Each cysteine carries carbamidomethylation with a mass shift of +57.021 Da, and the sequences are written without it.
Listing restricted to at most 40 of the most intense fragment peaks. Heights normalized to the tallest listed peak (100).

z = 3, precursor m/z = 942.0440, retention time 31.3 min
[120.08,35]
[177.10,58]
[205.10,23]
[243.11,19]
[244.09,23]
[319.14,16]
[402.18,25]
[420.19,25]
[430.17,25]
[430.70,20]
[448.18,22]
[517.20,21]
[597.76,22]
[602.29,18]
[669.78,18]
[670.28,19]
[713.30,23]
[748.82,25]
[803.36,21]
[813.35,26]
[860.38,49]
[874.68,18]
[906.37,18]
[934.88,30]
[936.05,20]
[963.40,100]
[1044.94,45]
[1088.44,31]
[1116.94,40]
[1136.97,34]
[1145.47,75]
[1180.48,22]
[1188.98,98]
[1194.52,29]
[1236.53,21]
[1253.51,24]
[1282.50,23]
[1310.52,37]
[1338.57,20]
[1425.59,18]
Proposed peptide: GFGGESGGSYGGGEEASGSGGGYGGGSGKSSHS, 99%
Molecular formula: C113H162N36O50 | Monoisotopic mass: 2823.1241 Da | Mass error: -4.9 ppm | Intensity explained: 95% | Protein: Keratin, type I cytoskeletal 9 (KRT9, P35527) | Location: 591-623 | Protein's organism: Homo sapiens | Residues the ladder does not order: G1-F2, G13-E14, G18-S19, G20-Y23, G25-S27, G28-S31, H32-S33
Peak labels: 120.08 = imm F | 177.10 = a2 | 205.10 = b2 | 243.11 = y2 | 244.09 = int. GGE | 319.14 = b4 | 420.19 = a5 | 430.17 = b5-H2O | 430.70 = y10++ | 448.18 = b5 | 517.20 = b6-H2O | 597.76 = y14++ | 602.29 = y6 | 669.78 = y16++ | 670.28 = y16++ isotope | 713.30 = y17++ | 748.82 = y18++ | 803.36 = y9 | 813.35 = y19++ | 860.38 = y10 | 906.37 = y21++ | 934.88 = y22++ | 936.05 = prec-H2O+++ | 963.40 = y23++ | 1044.94 = y24++ | 1088.44 = y25++ | 1116.94 = y26++ | 1136.97 = y27-NH3++ | 1145.47 = y27++ | 1180.48 = y28-NH3++ | 1188.98 = y28++ | 1194.52 = y14 | 1253.51 = y29++ | 1282.50 = b31-H2O++ | 1310.52 = y31++ | 1338.57 = y16 | 1425.59 = y17

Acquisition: Sample species: Homo sapiens. The technique used to fragment the peptides was HCD.